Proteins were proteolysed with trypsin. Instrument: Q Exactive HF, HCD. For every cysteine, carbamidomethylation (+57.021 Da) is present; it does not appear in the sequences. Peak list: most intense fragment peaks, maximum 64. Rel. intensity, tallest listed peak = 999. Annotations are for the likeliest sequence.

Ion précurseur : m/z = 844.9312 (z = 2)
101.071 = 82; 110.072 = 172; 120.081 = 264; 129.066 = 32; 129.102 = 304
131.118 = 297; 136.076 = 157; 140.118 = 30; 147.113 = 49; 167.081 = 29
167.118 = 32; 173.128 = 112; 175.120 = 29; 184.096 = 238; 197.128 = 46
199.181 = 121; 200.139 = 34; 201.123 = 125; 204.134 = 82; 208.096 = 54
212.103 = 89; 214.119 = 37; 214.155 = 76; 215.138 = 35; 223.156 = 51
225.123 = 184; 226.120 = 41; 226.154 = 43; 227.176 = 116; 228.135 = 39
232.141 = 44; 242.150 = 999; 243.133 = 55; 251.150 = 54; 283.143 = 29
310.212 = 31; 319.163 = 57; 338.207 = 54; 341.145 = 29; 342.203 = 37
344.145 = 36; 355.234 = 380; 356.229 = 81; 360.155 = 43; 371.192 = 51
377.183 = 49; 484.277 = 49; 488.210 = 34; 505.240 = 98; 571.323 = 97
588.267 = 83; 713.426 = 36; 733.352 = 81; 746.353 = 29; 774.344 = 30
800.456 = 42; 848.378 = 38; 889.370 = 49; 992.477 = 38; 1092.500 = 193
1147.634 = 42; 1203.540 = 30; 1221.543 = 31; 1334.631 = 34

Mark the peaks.
- y1 +K, 147.113
- y2 +G, 204.134
- y3 +D, 319.163
- y4 +W, 505.240
- y5 +K[Succinyl], 733.352
- y6 +D, 848.378
- y8 +PF, 1092.500
- y9 +E, 1221.543
- y10 +L, 1334.631
- b2 +LQ, 242.150
- b3 +L, 355.234
- y1-H2O, 129.102
- y4-NH3, 488.210
- y9-H2O, 1203.540
- b2-NH3, 225.123
- b3-NH3, 338.207
- a2, 214.155
- LL-CO internal, 199.181
- LE-CO internal, 215.138
- LL internal, 227.176
- LE internal, 243.133
- DK[Succinyl] internal, 344.145
- PFD internal, 360.155
- QLLE internal, 484.277
- PFDK[Succinyl] internal, 588.267
- PFDK[Succinyl]W internal, 774.344
- PFDK[Succinyl]WD internal, 889.370
- imm. Q, 101.071
- imm. F, 120.081

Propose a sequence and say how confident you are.
LQLLEPFDK[Succinyl]WDGK
Certainty: 0.99
Also possible: nothing close

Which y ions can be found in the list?
y1, y2, y3, y4, y5, y6, y8, y9 and y10.